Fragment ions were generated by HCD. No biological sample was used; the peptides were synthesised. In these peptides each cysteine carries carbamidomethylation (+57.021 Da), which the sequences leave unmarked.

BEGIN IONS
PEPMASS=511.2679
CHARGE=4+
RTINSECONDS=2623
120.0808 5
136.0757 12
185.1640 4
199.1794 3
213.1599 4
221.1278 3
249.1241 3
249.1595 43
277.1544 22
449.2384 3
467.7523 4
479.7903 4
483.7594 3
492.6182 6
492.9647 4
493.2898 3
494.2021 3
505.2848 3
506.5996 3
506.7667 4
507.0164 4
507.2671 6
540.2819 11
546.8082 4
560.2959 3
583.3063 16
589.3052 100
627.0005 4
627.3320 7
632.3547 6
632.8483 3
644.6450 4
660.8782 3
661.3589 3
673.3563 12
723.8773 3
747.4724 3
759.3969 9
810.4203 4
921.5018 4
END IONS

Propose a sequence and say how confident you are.
#1 YIFTATPAKDFGGIFHTR [99%]

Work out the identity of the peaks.
120.08 = imm F | 136.08 = imm Y | 221.13 = internal FT-CO | 249.12 = internal FT | 249.16 = a(2) | 277.15 = b(2) | 449.24 = y(12)(3+) | 467.75 = y(8)(2+) | 506.60 = y(14)(3+) | 506.77 = prec-H2O(4+) | 507.02 = prec-NH3(4+) | 507.27 = prec-NH3(4+) isotope | 540.28 = y(15)(3+) | 560.30 = y(4) | 589.31 = y(10)(2+) | 627.00 = y(17)(3+) | 627.33 = y(17)(3+) isotope | 673.36 = y(12)(2+) | 723.88 = y(13)(2+) | 759.40 = y(14)(2+)

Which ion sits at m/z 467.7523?
The ion observed at m/z 467.7523 is y(8)(2+). It represents the last 8 residues (FGGIFHTR), charge 2+.

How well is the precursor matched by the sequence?
Since the calculated m/z is 511.2678, the error works out to +0.2 ppm.

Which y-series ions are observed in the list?
y4, y8, y10, y12, y13, y14, y15 and y17.